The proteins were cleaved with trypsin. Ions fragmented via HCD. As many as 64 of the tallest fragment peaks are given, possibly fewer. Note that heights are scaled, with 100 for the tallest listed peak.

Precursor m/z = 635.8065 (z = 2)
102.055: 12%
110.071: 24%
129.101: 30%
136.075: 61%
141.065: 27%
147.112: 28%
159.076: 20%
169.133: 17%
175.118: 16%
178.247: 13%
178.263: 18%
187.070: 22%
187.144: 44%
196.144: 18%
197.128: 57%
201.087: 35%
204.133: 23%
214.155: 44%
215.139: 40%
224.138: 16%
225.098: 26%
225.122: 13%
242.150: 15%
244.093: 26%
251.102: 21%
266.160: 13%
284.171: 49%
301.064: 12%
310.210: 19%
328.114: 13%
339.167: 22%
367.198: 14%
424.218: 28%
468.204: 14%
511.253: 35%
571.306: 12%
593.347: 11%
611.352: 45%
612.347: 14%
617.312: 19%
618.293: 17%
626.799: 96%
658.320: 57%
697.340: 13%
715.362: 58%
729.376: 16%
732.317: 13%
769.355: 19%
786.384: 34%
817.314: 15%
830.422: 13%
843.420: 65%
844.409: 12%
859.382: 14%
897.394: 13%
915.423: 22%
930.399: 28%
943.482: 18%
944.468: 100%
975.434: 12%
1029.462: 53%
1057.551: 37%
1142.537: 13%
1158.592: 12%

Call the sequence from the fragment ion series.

From precursor m/z 635.8065 and charge 2+, the neutral mass comes to 1269.598 Da.

y series, reading in from the C-terminus, initial value water plus a proton (19.018):
y1 147.112: +128.094 = K
y2 204.133: +57.021 = G
y3 367.198: +163.065 = Y
y4 424.218: +57.020 = G
y5 511.253: +87.035 = S
y6 658.320: +147.067 = F
y7 786.384: +128.064 = Q
y8 915.423: +129.039 = E
y9 1029.462: +114.039 = N
y10 1142.537: +113.075 = L/I
Gap from the last y ion to MH+: 128.07 = Q

The match is QLNEQFSGYGK (calculated mass 1269.599 Da). The steps do not tell L from I, so the letters chosen there are not shown by the ladders.

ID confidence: 99%
Peak identities:
626.799 p-H2O++
136.075 immonium Y
658.320 y6
1029.462 y9
214.155 a2
511.253 y5
786.384 y7
129.101 y1-H2O
424.218 y4
147.112 y1
204.133 y2
915.423 y8
339.167 b3-NH3
769.355 y7-NH3
224.138 b2-H2O
242.150 b2
367.198 y3
468.204 b4-NH3
897.394 y8-H2O
225.122 b2-NH3
1142.537 y10
102.055 immonium E